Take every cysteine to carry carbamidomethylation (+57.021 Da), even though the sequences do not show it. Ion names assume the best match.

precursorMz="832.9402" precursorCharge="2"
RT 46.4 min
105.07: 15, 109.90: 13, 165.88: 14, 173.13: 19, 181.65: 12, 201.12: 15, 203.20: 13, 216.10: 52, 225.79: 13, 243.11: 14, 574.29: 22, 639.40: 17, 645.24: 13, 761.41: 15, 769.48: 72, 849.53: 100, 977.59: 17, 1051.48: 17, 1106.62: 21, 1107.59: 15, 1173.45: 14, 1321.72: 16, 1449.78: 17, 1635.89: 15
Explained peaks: 639.40 = y5; 849.53 = y7; 977.59 = y8; 1106.62 = y9; 1321.72 = y11; 1449.78 = y12; 216.10 = b2; 243.11 = internal QN
Candidate sequences:
1. SQQNTEQPLHTLLR (90%)
Precursor mass error: +1.0 ppm | Intensity explained: 46% | Backbone bonds with an ion: 6 of 13 | Stretches of unproven order: S1-Q2, N4-T5, P8-L9, H10-R14

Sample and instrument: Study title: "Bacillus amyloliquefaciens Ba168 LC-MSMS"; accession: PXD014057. The sample analysed here came from Bacillus amyloliquefaciens. Recorded for this sample: strain: Ba168 (CGMCC 6462); material: culture supernatant proteins; medium: inorganic nitrogen medium (glucose, ammonium sulfate); time: 72 h; extract: ammonium sulfate precipitate, tryptic digest. The sample was digested using trypsin. The data come from Q Exactive.